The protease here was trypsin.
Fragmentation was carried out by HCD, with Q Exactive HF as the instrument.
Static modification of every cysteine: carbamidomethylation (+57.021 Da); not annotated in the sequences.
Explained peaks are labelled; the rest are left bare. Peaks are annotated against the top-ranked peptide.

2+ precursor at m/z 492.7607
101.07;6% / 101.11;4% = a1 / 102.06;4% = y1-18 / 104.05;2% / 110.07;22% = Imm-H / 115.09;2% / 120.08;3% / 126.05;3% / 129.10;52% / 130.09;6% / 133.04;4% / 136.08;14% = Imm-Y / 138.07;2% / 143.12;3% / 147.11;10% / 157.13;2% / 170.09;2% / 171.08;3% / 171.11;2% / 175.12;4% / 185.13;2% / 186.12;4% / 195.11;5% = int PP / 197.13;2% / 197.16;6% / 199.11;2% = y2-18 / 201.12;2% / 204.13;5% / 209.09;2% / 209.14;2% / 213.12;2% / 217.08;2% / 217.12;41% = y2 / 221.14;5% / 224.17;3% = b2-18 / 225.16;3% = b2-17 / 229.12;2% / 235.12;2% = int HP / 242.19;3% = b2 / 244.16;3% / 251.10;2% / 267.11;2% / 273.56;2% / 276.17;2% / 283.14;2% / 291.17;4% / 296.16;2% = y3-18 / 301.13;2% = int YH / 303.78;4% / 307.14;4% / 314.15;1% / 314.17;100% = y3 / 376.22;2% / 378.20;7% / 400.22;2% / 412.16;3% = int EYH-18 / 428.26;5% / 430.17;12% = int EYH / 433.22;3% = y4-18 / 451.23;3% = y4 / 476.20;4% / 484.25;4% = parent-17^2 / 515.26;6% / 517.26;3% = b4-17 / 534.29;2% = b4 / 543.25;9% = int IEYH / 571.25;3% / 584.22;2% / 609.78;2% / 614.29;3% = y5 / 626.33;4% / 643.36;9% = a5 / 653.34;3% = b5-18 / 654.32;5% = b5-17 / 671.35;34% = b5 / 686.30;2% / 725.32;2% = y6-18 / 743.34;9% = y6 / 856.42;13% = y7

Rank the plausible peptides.
KIEYHPPT - 0.99

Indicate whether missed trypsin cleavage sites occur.
1, namely after K1.

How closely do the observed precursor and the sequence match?
Calculated m/z 492.7611 implies an error of -0.8 ppm.

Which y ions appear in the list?
y2, y3, y4, y5, y6 and y7.